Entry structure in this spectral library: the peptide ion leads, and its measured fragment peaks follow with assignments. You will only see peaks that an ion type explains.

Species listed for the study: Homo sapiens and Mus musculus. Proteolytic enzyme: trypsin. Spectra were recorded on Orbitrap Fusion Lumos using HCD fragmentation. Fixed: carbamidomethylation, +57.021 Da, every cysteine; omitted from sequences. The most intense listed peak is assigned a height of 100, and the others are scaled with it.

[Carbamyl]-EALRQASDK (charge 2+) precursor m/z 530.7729
145.0609 = 9 [a1]
147.1129 = 43 [y1]
173.0559 = 21 [b1]
216.0981 = 38 [a2]
244.0931 = 16 [b2]
262.1401 = 27 [y2]
349.1723 = 19 [y3]
420.2098 = 9 [y4]
444.7491 = 64 [y8^2]
513.2763 = 12 [b4]
521.7717 = 34 [precursor-H2O^2]
522.2604 = 90 [precursor-NH3^2]
641.3365 = 10 [b5]
704.3693 = 17 [y6]
712.3741 = 28 [b6]
799.4066 = 33 [b7]
817.4510 = 12 [y7]
888.4891 = 25 [y8]
897.4065 = 13 [b8-NH3]
914.4319 = 100 [b8]
P(correct): 90%